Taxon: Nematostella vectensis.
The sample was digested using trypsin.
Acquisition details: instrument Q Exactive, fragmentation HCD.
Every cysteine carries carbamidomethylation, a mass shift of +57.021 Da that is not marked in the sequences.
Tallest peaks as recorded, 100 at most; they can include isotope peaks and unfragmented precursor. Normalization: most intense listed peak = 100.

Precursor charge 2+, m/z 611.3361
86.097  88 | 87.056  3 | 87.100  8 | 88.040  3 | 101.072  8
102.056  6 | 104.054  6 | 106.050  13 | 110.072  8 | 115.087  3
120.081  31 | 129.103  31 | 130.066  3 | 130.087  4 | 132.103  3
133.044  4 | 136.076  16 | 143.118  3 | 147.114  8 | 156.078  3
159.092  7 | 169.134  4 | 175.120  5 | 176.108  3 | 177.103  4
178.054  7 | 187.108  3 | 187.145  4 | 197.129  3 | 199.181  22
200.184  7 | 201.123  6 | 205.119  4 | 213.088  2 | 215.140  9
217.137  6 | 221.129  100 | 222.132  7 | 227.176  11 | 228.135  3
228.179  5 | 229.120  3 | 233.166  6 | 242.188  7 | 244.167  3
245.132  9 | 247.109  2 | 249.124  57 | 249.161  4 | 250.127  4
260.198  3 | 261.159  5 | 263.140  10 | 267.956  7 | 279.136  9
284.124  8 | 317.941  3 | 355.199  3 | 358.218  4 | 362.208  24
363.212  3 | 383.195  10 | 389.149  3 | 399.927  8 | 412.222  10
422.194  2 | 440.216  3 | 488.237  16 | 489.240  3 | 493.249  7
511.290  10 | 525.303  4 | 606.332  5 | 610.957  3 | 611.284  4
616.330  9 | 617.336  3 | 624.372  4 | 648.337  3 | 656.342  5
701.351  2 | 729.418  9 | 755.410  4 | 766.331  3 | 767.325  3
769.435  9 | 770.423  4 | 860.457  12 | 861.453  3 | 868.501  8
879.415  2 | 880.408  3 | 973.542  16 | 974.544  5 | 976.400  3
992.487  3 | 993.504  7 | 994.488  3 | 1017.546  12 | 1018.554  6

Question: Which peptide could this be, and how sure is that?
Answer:
  TFLMIKPDAVS | confident

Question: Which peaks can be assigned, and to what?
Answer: [(106.050, "y1"), (205.119, "y2"), (488.237, "y5"), (616.330, "y6"), (729.418, "y7"), (860.457, "y8"), (973.542, "y9"), (249.124, "b2"), (362.208, "b3"), (493.249, "b4"), (606.332, "b5"), (1017.546, "b9"), (88.040, "y1-H2O"), (187.108, "y2-H2O"), (221.129, "a2"), (213.088, "PD internal"), (217.137, "LM-CO internal"), (233.166, "FL-CO internal"), (242.188, "IK internal"), (245.132, "LM internal"), (261.159, "FL internal"), (284.124, "PDA internal"), (358.218, "LMI internal"), (383.195, "PDAV internal"), (412.222, "KPDA internal"), (86.097, "imm. L/I"), (104.054, "imm. M"), (120.081, "imm. F"), (87.100, "imm. L/I 13C"), (222.132, "a2 13C"), (250.127, "b2 13C"), (363.212, "b3 13C"), (489.240, "y5 13C"), (617.336, "y6 13C"), (861.453, "y8 13C"), (974.544, "y9 13C"), (1018.554, "b9 13C")]